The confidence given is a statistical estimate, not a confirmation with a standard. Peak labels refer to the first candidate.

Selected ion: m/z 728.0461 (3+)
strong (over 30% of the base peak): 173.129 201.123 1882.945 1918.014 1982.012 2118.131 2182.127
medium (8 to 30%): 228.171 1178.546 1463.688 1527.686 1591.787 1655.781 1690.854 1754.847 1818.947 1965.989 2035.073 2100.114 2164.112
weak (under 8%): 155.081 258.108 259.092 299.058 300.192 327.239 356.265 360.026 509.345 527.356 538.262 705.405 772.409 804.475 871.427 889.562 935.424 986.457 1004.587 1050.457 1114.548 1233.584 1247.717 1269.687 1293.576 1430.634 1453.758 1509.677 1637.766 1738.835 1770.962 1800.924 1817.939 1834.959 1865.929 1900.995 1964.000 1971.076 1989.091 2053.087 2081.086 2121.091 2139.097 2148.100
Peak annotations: 173.13 -> a2, 201.12 -> b2, 228.17 -> internal VK, 300.19 -> b3, 327.24 -> internal VVK, 356.27 -> internal KVK, 509.35 -> b5-H2O, 527.36 -> b5, 871.43 -> y7-CH4SO, 889.56 -> b8, 935.42 -> y7, 986.46 -> y8-CH4SO, 1004.59 -> b9, 1050.46 -> y8, 1114.55 -> y9-CH4SO, 1178.55 -> y9, 1247.72 -> b11, 1293.58 -> y10, 1430.63 -> y11, 1463.69 -> y12-CH4SO, 1509.68 -> y12-H2O, 1527.69 -> y12, 1591.79 -> y13-CH4SO, 1637.77 -> y13-H2O, 1655.78 -> y13, 1690.85 -> y14-CH4SO, 1754.85 -> y14, 1818.95 -> y15-CH4SO, 1865.93 -> y15-NH3, 1882.95 -> y15, 1918.01 -> y16-CH4SO, 1964.00 -> y16-H2O, 1982.01 -> y16, 2081.09 -> y17, 2182.13 -> prec
Likeliest peptide: TVVKVKPHDKDAKM(ox)KYQE with a sodium ion in place of a proton (+21.982 Da) (unlocalised)
Posterior probability: 90%
Next best: none found
Source protein: Serine/threonine-protein phosphatase 5 (PPP5C, P53041) | Organism: Homo sapiens | Observed mass: 2181.116 Da

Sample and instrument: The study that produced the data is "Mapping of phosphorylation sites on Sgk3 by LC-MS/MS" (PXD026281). Taxon: Homo sapiens. Digestion enzyme: Glu-C. MS instrument: Q Exactive. Note that fragments of known charge are reported as if singly charged.